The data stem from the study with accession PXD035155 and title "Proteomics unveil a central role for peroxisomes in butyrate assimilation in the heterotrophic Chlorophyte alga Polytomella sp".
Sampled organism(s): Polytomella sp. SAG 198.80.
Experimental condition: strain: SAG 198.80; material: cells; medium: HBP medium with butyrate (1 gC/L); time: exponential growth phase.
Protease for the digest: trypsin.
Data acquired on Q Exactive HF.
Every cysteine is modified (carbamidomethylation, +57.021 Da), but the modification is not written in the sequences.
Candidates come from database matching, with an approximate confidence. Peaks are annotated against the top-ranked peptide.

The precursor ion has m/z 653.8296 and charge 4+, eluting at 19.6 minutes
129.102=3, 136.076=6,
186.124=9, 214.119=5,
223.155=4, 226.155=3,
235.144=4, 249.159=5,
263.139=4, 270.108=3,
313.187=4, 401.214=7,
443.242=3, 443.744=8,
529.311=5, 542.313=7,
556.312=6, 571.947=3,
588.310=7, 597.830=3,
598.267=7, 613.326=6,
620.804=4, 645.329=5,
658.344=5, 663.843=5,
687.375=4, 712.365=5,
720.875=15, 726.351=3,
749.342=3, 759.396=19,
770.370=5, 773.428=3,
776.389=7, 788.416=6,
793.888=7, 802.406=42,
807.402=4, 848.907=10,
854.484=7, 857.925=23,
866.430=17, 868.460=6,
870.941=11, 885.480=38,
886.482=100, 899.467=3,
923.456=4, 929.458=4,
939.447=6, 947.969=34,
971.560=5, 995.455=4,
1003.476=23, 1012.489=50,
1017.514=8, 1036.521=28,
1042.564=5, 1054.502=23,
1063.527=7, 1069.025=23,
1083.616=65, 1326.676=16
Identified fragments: 1083.616 = y9, 1012.489 = y16++, 802.406 = y13++, 947.969 = y15++, 1069.025 = y17++, 857.925 = y14-NH3++, 1003.476 = y16-H2O++, 759.396 = y6, 866.430 = y14++, 720.875 = y12++, 186.124 = a2, 793.888 = y13-NH3++, 542.313 = y9++, 401.214 = y3, 136.076 = immonium Y, 939.447 = y15-NH3++, 712.365 = y12-NH3++, 663.843 = y11++, 214.119 = b2, 529.311 = y4, 658.344 = y5, 313.187 = b3, 235.144 = internal VY-CO, 263.139 = internal VY, 597.830 = y10-H2O++, 226.155 = internal KP
Sequence: NVVYIEYQYNNEPVKTEKPER
ID confidence: near certain, 99%
Modifications: none; Chemical formula: C117H178N30O38; Calculated mass: 2611.2918 Da; Mass error: -1.0 ppm; Explained intensity: 51%; Backbone bonds with an ion: 14 of 20; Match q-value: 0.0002; Source protein: Hyaluronan/mRNA-binding protein domain-containing protein (PPAR00522_LOCUS22062, A0A7S0YTW5); Location: 100-120; Neutral mass: 2611.289 Da